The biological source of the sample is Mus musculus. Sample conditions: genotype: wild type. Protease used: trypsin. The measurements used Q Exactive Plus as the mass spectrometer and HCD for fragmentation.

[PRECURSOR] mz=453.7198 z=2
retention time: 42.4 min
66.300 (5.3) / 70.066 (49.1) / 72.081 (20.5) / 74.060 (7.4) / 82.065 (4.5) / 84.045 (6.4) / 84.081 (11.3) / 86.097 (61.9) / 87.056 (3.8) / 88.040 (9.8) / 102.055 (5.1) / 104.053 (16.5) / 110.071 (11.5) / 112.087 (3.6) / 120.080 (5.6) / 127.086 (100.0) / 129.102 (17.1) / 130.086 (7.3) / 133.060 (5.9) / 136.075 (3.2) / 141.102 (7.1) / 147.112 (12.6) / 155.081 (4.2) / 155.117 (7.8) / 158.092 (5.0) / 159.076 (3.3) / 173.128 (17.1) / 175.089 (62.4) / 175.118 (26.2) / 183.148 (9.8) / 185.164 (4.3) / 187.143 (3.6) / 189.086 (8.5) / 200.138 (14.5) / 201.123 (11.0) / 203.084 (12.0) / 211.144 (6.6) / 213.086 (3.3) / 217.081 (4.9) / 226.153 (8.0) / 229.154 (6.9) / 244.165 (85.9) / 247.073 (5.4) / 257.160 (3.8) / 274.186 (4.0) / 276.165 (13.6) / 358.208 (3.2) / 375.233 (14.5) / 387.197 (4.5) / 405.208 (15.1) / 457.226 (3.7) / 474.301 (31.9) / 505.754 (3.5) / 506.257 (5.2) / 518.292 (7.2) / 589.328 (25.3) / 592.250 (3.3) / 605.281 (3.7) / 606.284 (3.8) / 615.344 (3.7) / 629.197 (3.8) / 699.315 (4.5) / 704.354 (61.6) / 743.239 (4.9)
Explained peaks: 175.12 (y1 +R) | 274.19 (y2 +V) | 375.23 (y3 +T) | 474.30 (y4 +V) | 589.33 (y5 +N[+0.9840]) | 704.35 (y6 +D) | 203.08 (b2 +AM) | 158.09 (y1-NH3) | 257.16 (y2-NH3) | 358.21 (y3-NH3) | 175.09 (a2) | 72.08 (imm. V) | 74.06 (imm. T) | 88.04 (imm. D) | 104.05 (imm. M) | 112.09 (imm. R-NH3)
Sequences that fit:
  AMDN[+0.9840]VTVR (0.99)
Modified residues: deamidation on N4
Elemental formula: C36H63N11O14S
Calculated mass: 905.4277 Da
Mass error: -2.9 ppm
Matched intensity: 34%
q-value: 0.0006
Precursor neutral mass: 905.425 Da
Order not fixed by the main ion series: A1-M2